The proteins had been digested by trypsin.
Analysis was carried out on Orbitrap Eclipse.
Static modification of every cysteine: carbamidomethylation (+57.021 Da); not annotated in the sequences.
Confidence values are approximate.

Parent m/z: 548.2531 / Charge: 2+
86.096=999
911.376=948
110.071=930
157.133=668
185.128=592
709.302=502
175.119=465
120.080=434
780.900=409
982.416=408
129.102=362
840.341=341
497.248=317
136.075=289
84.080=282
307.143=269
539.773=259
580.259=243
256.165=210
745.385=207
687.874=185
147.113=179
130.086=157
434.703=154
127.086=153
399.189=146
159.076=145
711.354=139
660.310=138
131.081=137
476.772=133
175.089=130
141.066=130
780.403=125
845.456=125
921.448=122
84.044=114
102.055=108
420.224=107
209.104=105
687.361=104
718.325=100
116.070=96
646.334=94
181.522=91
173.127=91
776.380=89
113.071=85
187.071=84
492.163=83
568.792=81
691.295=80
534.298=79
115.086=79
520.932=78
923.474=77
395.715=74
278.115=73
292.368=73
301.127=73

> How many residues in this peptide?
Its length is 9 residues.

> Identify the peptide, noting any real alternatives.
* LAAMECLCK, probability 99%

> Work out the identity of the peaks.
ion	m/z
E-18 immonium	84.044
K-17 immonium	84.080
L/I immonium	86.096
E immonium	102.055
y1-18	129.102
y1-17	130.086
y1	147.113
a2	157.133
b2	185.128
b3	256.165
y2	307.143
y3	420.224
y4	580.259
y5-18	691.295
y5	709.302
y6	840.341
y7	911.376
y8	982.416

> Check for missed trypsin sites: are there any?
Zero missed sites.

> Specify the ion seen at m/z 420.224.
You are looking at y3 at m/z 420.224, which corresponds to the last 3 residues (LCK), charge 1+.

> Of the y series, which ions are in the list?
y1, y2, y3, y4, y5, y6, y7 and y8.